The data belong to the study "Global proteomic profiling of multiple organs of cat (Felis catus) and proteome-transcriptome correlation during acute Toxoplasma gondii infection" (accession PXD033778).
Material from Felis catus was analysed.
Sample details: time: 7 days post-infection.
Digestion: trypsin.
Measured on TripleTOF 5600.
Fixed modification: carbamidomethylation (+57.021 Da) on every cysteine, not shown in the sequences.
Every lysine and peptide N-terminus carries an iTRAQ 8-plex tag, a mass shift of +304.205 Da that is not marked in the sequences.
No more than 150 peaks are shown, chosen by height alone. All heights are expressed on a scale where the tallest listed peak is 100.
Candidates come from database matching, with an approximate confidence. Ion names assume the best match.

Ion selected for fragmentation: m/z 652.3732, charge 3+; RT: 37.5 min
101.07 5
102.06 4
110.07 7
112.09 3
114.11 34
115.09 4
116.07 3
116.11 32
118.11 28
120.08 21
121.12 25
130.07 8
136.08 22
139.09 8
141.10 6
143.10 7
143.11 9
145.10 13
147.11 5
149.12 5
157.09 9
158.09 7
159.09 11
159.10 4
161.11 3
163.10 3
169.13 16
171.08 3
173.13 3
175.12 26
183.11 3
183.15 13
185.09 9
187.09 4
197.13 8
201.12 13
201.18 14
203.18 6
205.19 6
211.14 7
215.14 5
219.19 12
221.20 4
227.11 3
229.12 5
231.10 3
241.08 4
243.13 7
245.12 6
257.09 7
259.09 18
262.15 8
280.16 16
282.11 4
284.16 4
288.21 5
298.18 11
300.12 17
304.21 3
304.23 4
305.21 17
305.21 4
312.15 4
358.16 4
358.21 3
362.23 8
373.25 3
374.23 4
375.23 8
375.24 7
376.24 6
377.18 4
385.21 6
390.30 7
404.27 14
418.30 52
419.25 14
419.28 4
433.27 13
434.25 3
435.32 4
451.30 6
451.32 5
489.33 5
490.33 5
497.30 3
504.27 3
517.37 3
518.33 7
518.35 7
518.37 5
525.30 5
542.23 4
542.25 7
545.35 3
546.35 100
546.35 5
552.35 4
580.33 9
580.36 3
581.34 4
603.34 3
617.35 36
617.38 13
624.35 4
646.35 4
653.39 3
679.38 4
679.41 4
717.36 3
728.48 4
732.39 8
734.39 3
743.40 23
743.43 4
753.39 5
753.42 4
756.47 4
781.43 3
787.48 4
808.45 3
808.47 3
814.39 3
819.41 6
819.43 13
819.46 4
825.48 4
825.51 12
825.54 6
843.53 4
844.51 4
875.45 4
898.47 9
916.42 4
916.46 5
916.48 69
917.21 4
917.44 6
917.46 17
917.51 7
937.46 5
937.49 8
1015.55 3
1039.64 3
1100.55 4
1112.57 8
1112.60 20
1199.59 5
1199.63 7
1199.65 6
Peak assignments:
- y1 +R, 175.12
- y2 +S, 262.15
- y3 +I, 375.23
- y4 +E, 504.27
- y5 +L, 617.35
- y6 +D, 732.39
- y7 +S, 819.43
- y8 +P, 916.48
- y9 +V, 1015.55
- y10 +P, 1112.60
- y11 +S, 1199.63
- b1 +L, 418.30
- b2 +Q, 546.35
- b5 +PLS, 843.53
- b7 +PV, 1039.64
- y1-NH3, 158.09
- y2-NH3, 245.12
- y3-NH3, 358.21
- y8-H2O, 898.47
- b5-H2O, 825.51
- a1, 390.30
- a2, 518.37
- int PSD-H2O, 282.11
- int SPV, 284.16
- int PSD, 300.12
- int DLE, 358.16
- imm. Q, 101.07
- imm. R-NH3, 112.09
- whole tag, 305.21
- reporter, 114.11
- reporter, 116.11
- reporter, 118.11
- reporter, 121.12
Best match: LQPLSPVPSDLEISR, high, 99%
Modifications: only the fixed ones; Backbone bonds with an ion: 13 of 14; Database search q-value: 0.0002; Source protein: formate--tetrahydrofolate ligase (MTHFD1L, A0ABI7XZX2); Protein positions: 353-367